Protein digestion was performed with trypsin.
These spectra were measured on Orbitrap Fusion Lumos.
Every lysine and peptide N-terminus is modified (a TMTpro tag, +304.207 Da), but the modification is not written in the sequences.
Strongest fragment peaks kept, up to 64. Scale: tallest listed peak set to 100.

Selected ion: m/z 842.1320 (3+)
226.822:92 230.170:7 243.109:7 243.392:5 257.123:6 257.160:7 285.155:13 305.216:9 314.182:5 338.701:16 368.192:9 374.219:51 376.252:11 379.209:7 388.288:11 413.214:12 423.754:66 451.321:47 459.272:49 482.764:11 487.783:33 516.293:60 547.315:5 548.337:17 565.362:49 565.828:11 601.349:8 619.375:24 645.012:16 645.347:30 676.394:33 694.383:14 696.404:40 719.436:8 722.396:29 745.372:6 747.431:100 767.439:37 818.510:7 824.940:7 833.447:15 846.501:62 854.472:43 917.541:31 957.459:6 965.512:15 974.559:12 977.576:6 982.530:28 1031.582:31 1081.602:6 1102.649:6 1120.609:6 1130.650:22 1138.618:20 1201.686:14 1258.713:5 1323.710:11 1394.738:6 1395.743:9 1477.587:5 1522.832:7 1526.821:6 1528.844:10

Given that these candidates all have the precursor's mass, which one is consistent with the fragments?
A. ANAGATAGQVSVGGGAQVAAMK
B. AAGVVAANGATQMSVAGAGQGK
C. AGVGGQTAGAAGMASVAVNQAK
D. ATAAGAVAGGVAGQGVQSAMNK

The peptide is ATAAGAVAGGVAGQGVQSAMNK (D).

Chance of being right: 99%
Matched peaks: y1 +K = 451.321, y2 +N = 565.362, y3 +M = 696.404, y4 +A = 767.439, y5 +S = 854.472, y6 +Q = 982.530, y7 +V = 1081.602, y8 +G = 1138.618, y10 +GQ = 1323.710, y11 +A = 1394.738, b1 +A = 376.252, b3 +TA = 548.337, b4 +A = 619.375, b5 +G = 676.394, b6 +A = 747.431, b7 +V = 846.501, b8 +A = 917.541, b9 +G = 974.559, b10 +G = 1031.582, b11 +V = 1130.650, b12 +A = 1201.686, b13 +G = 1258.713, y6-NH3 = 965.512, y6-H2O^2 = 482.764, y8-H2O = 1120.609, a6 = 719.436, a7 = 818.510, a11 = 1102.649, int GQG = 243.109, int AGQ = 257.123, int QGV = 285.155, int QGVQ = 413.214, tag ion = 305.216, y11+i = 1395.743